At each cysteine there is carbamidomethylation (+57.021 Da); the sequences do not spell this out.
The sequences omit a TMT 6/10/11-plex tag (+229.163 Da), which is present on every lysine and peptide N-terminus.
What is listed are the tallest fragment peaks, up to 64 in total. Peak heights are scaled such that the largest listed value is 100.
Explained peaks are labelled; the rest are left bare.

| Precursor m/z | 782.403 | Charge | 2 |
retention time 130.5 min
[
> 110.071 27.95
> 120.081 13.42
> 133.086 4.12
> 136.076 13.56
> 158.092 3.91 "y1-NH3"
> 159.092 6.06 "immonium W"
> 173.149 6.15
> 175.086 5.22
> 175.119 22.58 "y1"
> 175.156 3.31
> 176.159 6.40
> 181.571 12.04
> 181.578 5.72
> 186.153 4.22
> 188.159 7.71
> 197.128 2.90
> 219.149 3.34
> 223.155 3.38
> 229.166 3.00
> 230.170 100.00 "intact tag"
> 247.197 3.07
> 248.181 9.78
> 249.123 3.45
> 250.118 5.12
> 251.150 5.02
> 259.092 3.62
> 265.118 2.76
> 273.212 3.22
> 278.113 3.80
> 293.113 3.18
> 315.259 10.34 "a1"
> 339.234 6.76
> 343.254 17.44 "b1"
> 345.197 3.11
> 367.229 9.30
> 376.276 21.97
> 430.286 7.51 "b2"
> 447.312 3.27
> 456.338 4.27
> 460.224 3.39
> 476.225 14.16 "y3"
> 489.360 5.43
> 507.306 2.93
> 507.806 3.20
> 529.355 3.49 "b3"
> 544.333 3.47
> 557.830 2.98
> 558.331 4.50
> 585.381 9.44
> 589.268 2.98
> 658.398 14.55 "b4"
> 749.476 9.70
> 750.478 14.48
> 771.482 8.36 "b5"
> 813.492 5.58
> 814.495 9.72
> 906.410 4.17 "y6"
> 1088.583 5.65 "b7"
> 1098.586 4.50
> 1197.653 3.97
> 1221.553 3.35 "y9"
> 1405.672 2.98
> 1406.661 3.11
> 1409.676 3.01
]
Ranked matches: {"LSVEIW(ox)DWDR": "fair"}
Neutral mass: 1562.791 Da

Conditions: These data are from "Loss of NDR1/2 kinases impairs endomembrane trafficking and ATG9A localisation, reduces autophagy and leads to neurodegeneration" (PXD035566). Taxon: Mus musculus. Recorded for this sample: strain: C57BL/6J background; material: hippocampus; time: postnatal day 20; extract: total proteome (phospho-enrichment flow-through), high-pH reversed-phase fraction; tmt mix: 5 control and 5 Ndr1/2 double knockout hippocampi; fraction: high-pH fraction 4. Digestion: trypsin. Peptides were fragmented with HCD and the spectra were recorded on Orbitrap Eclipse.